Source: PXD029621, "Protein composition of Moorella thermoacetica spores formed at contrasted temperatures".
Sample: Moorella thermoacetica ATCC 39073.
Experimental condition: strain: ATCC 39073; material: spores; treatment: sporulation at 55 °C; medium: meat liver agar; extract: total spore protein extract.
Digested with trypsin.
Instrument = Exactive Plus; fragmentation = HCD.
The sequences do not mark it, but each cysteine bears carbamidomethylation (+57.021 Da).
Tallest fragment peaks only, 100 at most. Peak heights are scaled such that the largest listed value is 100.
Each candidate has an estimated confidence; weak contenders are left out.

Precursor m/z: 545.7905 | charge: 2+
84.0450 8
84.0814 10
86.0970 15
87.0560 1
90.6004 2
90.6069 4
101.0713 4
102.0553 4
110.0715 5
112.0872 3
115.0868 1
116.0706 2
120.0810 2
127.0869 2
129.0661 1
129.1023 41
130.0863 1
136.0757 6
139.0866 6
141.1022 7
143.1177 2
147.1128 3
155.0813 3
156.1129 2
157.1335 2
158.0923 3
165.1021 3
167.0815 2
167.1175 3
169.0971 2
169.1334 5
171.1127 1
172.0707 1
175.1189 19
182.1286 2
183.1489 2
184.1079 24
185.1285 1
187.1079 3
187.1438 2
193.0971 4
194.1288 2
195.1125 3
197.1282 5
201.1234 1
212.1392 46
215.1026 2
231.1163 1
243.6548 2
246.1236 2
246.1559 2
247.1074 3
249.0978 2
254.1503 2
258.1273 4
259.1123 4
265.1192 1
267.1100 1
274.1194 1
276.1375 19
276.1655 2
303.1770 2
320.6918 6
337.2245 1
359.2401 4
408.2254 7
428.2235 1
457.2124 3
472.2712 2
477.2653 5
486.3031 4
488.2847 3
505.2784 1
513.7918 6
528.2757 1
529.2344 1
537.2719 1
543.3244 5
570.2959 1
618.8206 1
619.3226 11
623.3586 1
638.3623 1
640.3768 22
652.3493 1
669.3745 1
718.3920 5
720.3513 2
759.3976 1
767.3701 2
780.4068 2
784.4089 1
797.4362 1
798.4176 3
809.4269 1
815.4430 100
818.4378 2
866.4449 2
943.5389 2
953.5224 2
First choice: M[Oxidation]KPVMELAR
ID confidence: confident, 99%
Calculated monoisotopic mass: 1089.5675 Da
Matched intensity: 53%
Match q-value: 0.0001
Measured neutral mass: 1089.566 Da
Fragment annotation:
  84.0450 imm. E-H2O
  84.0814 imm. K-NH3
  86.0970 imm. L/I
  102.0553 imm. E
  112.0872 imm. R-NH3
  158.0923 y1-NH3
  175.1189 y1
  212.1392 b2-CH4SO
  246.1559 y2
  258.1273 b2-H2O
  259.1123 b2-NH3
  276.1375 b2
  359.2401 y3
  408.2254 y7^2+
  457.2124 int(PVME)
  472.2712 y8^2+
  488.2847 y4
  513.7918 p-CH4SO^2+
  537.2719 p-NH3^2+
  570.2959 int(PVMEL)
  619.3226 y5
  718.3920 y6
  797.4362 y7-H2O
  798.4176 y7-NH3
  815.4430 y7
  943.5389 y8
Probably co-isolated: VDGRPIGNGQPGPITR/3 at m/z 545.30, with b2 215.1026, y2 276.1655, b4 428.2235, y4 486.3031, y5 543.3244, b6 638.3623, y6 640.3768, b8 809.4269, b9 866.4449